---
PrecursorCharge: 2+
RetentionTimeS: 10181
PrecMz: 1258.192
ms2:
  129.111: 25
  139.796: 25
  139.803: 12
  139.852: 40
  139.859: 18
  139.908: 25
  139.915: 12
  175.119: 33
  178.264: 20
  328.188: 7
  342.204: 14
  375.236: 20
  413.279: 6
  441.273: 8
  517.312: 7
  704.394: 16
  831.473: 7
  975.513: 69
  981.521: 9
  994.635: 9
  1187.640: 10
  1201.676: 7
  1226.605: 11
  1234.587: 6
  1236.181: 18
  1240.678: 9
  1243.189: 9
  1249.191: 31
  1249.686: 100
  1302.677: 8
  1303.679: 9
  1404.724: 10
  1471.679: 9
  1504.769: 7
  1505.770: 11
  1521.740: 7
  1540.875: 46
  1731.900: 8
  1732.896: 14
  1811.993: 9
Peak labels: y1 (175.119); y3 (375.236); y6 (704.394); y9 (975.513); y12 (1234.587); y15 (1521.740); b10 (994.635); b16 (1540.875); b19 (1811.993); p-H2O²⁺ (1249.191); p-NH3²⁺ (1249.686)
Hits:
1. RVVVTGLGIVSSIGSDAAEVTESLR - probable, 90%
Monoisotopic mass: 2514.3653 Da
Bonds covered: 6 of 24
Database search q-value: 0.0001
Protein's organism: Rhizobium etli
Neutral mass: 2514.369 Da

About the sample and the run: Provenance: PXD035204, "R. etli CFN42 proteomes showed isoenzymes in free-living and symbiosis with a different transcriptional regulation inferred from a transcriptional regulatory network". Sample from Rhizobium etli CFN 42. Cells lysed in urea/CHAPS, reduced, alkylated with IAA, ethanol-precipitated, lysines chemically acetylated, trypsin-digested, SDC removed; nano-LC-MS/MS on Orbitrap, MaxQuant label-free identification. Recorded for this sample: strain: CFN42; material: free-living cells; setting: free-living culture; time: 6 h growth; medium: minimal medium with ammonium chloride and succinate. Protein cleavage by trypsin. The instrument was LTQ, and the fragmentation method was HCD.